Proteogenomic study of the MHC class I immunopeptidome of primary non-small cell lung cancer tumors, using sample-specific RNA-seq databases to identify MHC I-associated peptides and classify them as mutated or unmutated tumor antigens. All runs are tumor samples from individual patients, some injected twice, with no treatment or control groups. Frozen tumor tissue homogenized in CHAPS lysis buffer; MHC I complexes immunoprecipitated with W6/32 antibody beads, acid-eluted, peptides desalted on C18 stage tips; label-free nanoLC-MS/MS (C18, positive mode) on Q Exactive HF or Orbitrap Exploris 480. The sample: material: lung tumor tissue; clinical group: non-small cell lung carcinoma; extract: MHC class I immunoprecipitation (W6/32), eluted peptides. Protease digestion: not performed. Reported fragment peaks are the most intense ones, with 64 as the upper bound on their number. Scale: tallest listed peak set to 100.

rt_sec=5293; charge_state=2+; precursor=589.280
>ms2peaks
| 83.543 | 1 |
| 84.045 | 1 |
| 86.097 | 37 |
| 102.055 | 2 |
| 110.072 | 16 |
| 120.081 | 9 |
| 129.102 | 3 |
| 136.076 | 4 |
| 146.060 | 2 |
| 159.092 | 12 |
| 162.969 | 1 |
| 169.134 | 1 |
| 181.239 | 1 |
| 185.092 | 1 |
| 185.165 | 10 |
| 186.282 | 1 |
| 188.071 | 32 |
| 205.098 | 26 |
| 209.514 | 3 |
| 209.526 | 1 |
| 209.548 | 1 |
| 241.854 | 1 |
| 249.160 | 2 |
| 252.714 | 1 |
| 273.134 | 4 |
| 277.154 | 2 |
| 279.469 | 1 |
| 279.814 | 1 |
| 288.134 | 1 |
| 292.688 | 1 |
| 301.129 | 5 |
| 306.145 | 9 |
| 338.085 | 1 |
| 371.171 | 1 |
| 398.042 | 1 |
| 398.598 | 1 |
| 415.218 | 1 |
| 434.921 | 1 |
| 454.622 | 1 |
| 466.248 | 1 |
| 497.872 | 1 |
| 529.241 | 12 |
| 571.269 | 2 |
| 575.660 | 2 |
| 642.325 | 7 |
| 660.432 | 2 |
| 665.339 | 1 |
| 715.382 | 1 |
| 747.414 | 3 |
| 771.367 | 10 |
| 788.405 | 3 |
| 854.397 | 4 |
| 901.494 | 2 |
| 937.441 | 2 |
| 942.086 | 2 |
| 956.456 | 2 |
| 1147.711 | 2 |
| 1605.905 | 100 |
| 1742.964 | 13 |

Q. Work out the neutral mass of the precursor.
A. 1176.545 Da, which is the difference m/z − 1.00728 multiplied by 2.

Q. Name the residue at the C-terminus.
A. Tryptophan, W.

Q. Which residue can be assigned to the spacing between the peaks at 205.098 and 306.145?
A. The gap is 101.047, which matches threonine (T), residue mass 101.048.

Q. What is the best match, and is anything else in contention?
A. HYLDLETTW - 0.99

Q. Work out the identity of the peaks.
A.
imm L/I	86.097
y1	205.098
imm H	110.072
imm W	159.092
b4	529.241
b6	771.367
y2	306.145
b5	642.325
b2	301.129
imm Y	136.076
b7-H2O	854.397
a2	273.134
imm E	102.055
y2-H2O	288.134
imm E-H2O	84.045

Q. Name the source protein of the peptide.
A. Utrophin (UTRN, P46939), residues 1240 to 1248.

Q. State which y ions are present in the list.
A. y1 and y2.

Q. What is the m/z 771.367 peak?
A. At m/z 771.367: b6, corresponding to the first 6 residues (HYLDLE), charge 1+.